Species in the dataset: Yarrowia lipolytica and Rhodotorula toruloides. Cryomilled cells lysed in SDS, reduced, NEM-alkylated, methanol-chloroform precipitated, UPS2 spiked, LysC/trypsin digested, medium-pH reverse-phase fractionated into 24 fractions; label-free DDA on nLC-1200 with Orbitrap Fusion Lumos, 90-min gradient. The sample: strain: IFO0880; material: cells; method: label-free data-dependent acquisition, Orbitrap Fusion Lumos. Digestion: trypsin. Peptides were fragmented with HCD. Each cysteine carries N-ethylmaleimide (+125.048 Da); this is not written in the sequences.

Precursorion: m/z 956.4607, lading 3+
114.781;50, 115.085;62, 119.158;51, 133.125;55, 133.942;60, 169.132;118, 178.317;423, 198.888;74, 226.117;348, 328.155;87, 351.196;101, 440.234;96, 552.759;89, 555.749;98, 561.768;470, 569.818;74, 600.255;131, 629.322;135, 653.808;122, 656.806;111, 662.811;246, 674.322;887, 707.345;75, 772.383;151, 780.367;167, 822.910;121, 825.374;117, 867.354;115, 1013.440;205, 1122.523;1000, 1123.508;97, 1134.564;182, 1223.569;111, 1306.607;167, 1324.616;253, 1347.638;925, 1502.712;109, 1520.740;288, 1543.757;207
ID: TPTGNEPGAMGPLTPVPQPGSTPAGDHQR
Confidence: highly likely, 85%
Monoisotopic mass: 2866.3668 Da; Precursor error: -2.3 ppm; Matched intensity: 74%; Bond coverage: 9 of 28; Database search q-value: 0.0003; Protein match: non-specific serine/threonine protein kinase (FGENESH: predicted gene_9.447, A0A0K3CLB2); Residues: 345-373; Protein's organism: Rhodotorula toruloides; Neutral mass: 2866.360 Da; Stretches of unproven order: T1-E6, P7-A9, M10-G11, P12-L13, P15-V16, P17-Q18, P19-T22, P23-D26, H27-R29
Peak identities: {"440.234": "y3+", "780.367": "y7+", "1122.523": "y11+", "561.768": "y11++", "1347.638": "y13+", "674.322": "y13++", "1543.757": "y15+", "772.383": "y15++", "822.910": "y16++", "1134.564": "y23++", "600.255": "b6+", "825.374": "b9+", "1013.440": "b11+", "1223.569": "b13+", "1324.616": "b14+", "1520.740": "b16+", "552.759": "y11-H2O++", "1306.607": "b14-H2O+", "1502.712": "b16-H2O+", "226.117": "int PQ"}